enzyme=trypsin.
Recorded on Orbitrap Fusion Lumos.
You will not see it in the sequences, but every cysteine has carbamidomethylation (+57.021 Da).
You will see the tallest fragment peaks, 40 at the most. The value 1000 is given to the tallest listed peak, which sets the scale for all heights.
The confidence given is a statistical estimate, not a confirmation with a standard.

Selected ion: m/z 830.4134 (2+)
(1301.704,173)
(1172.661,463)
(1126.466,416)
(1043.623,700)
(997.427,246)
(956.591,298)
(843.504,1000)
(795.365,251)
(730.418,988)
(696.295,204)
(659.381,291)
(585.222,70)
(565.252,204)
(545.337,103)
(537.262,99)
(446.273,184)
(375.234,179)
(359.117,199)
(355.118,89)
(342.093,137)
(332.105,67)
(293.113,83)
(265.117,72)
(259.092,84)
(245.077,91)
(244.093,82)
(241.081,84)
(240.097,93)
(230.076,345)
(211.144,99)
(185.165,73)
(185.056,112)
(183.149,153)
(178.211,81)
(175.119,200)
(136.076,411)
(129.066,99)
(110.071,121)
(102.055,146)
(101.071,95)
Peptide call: DNEEESLLANVASLR (99%)
Formula: C68H114N20O28
Monoisotopic mass: 1658.8111 Da
Precursor error: +0.7 ppm
Share of listed intensity explained: 64%
Backbone bonds with an ion: 12 of 14
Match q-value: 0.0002
Neutral mass: 1658.812 Da
Stretches of unproven order: D1-N2, S13-L14
Assignments: imm E = 102.055, y1 = 175.119, b2 = 230.076, internal EE-H2O = 241.081, internal NE = 244.093, internal EE = 259.092, b3-NH3 = 342.093, b3 = 359.117, y3 = 375.234, y4 = 446.273, y5 = 545.337, y6 = 659.381, y7 = 730.418, y8 = 843.504, y9 = 956.591, y10 = 1043.623, y11 = 1172.661, y12 = 1301.704